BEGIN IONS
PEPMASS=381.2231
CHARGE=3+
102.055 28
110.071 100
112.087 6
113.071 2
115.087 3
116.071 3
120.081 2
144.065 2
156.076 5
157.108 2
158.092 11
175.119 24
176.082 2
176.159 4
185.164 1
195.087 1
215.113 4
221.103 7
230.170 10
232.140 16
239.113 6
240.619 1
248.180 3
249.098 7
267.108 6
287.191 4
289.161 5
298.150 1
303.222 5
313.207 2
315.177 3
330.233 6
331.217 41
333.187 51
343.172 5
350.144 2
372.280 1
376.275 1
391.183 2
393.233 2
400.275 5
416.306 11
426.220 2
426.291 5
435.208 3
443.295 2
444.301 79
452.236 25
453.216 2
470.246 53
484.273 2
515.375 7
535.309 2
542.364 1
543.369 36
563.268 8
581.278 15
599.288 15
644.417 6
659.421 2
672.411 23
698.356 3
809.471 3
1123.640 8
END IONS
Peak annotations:
ion	m/z
y1 +R	175.12
y2 +G	232.14
y3 +T	333.19
y4 +H	470.25
y5 +E	599.29
y6 +V	698.36
b1 +[TMT6plex]-T	331.22
b2 +L	444.30
b3 +V	543.37
b4 +E	672.41
b5 +H	809.47
b7(2+) +TG	484.27
y1-18	157.11
y1-17	158.09
y2-17	215.11
y3-18	315.18
y4-18	452.24
y4-17	453.22
y5-18	581.28
b2-18	426.29
a1	303.22
a2	416.31
a3	515.38
a4	644.42
int. HT-18	221.10
int. HT	239.11
int. EH-18	249.10
int. EH	267.11
imm. E	102.06
imm. H	110.07
imm. R-17	112.09
whole tag	230.17
Best hit: [TMT6plex]-TLVEHTGR
Reliability: 0.99
Mods: a TMT 6/10/11-plex tag on the N-terminus; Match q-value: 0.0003; From protein: F-box domain-containing protein (NEMVEDRAFT_v1g228088, A7RIJ5); Residues: 411-418; Measured neutral mass: 1140.647 Da

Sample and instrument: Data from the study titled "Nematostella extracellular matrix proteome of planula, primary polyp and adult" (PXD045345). The analysed material came from Nematostella vectensis. The sample: material: decellularized mesoglea (extracellular matrix). Protein cleavage by trypsin. MS used: Q Exactive.